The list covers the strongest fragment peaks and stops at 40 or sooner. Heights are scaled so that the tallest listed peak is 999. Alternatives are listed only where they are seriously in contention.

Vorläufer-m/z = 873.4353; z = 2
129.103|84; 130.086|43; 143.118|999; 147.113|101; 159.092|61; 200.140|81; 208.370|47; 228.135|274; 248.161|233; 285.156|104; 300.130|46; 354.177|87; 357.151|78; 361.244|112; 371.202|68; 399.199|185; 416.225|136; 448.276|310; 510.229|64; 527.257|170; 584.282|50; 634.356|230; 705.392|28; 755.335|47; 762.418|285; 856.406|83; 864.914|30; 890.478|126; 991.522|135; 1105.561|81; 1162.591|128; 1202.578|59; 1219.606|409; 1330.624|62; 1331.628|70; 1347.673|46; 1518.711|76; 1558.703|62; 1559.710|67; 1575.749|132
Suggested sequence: [+57.0215]-IGGNQGGNTQGAWSLTK - moderate, 70%; else other - very low, 30%
Neutral mass: 1744.856 Da
Fragment matches: 147.11 y1; 248.16 y2; 361.24 y3; 448.28 y4; 634.36 y5; 705.39 y6; 762.42 y7; 890.48 y8; 991.52 y9; 1105.56 y10; 1162.59 y11; 1219.61 y12; 1347.67 y13; 1575.75 y16; 228.14 b2; 285.16 b3; 399.20 b4; 527.26 b5; 584.28 b6; 755.34 b8; 129.10 y1-H2O; 130.09 y1-NH3; 1202.58 y12-NH3; 1330.62 y13-NH3; 510.23 b5-NH3; 143.12 a1; 200.14 a2; 371.20 a4; 864.91 precursor-NH3++; 300.13 GNQ internal; 357.15 GGNQ internal; 159.09 W immonium; 1331.63 y13-NH3 iso1

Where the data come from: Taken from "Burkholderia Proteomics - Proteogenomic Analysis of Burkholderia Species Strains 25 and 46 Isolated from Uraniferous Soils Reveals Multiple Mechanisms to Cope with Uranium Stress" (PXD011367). Sample origin: Burkholderia sp. H5.7(2011). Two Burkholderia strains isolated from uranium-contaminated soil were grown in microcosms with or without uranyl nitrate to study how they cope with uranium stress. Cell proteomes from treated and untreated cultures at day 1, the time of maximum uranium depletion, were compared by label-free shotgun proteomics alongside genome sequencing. Sample conditions: strain: SRS-46; genome: SAMN08567954; material: cells; treatment: uranyl nitrate; dose: 1000 µM uranium; time: 1 day; medium: 4 M medium with 0.04% yeast extract. Protease used: trypsin. The measurements were made on Q Exactive.